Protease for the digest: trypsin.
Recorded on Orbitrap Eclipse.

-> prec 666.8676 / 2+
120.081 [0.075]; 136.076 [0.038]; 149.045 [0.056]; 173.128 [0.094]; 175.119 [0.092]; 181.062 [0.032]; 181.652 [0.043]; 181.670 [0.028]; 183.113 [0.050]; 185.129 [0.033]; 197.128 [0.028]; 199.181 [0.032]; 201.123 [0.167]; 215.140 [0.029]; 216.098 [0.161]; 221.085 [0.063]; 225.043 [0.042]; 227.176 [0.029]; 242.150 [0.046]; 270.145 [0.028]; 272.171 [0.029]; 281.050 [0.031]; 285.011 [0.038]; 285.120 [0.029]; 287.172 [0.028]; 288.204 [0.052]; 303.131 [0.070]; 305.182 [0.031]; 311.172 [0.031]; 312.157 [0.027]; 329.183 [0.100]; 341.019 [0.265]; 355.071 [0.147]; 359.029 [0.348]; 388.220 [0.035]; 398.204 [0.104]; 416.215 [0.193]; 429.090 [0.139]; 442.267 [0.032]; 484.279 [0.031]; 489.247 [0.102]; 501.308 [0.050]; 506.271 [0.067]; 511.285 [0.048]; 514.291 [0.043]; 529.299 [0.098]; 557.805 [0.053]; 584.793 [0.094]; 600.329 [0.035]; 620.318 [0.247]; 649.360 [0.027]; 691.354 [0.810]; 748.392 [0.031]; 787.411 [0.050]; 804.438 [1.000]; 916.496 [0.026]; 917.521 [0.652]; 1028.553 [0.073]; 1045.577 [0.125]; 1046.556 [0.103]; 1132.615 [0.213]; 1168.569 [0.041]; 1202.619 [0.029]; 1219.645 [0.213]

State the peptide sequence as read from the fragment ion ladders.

The neutral mass of the precursor (m/z 666.8676, 2+) is 1331.721 Da.

The y series goes from the C-terminus, and its starting value is water plus a proton (19.018):
y1 175.119: +156.101 = R
y2 288.204: +113.085 = L/I
y? 506.271: +218.067 = tentatively A + M(+15.99), or M + S, order unknown
y? 620.318: +114.047 = N
y? 691.354: +71.036 = A
y? 804.438: +113.084 = L/I
y? 917.521: +113.083 = L/I
y? 1045.577: +128.056 = Q
y? 1132.615: +87.038 = S
y? 1219.645: +87.030 = S
From the last y ion up to MH+: 113.08 = L/I

Reading from the N-terminal end, the b series starts at a proton (1.007):
b2 201.123: +200.116 = tentatively L/I + S, or T + V, order unknown
b4 416.215: +215.092 = tentatively N + T, or Q + S, order unknown
b5 529.299: +113.084 = L/I

Result: LSSQLLAN<gap 218.067>LR, incomplete where a mass is shown. Leu and Ile weigh the same, so both are written L.

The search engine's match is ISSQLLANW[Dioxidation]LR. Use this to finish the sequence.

Gap 218.067 -> W[Dioxidation] (218.069)
Its calculated mass is 1331.720 Da, and the precursor gives 1331.721.

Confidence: 90%
Interpreted peaks: {"173.128": "a2", "175.119": "y1", "183.113": "b2-H2O", "185.129": "int. LA", "199.181": "int. LL-CO", "201.123": "b2", "216.098": "int. SQ", "227.176": "int. LL", "242.150": "int. QL", "270.145": "b3-H2O", "285.120": "int. SSQ-H2O", "288.204": "y2", "303.131": "int. SSQ", "311.172": "int. SQL-H2O", "329.183": "int. SQL", "388.220": "a4", "398.204": "b4-H2O", "416.215": "b4", "442.267": "int. SQLL", "489.247": "y3-NH3", "501.308": "a5", "506.271": "y3", "511.285": "b5-H2O", "529.299": "b5", "557.805": "y9-H2O^2+", "620.318": "y4", "691.354": "y5", "787.411": "y6-NH3", "804.438": "y6", "917.521": "y7", "1028.553": "y8-NH3", "1045.577": "y8", "1132.615": "y9", "1202.619": "y10-NH3", "1219.645": "y10"}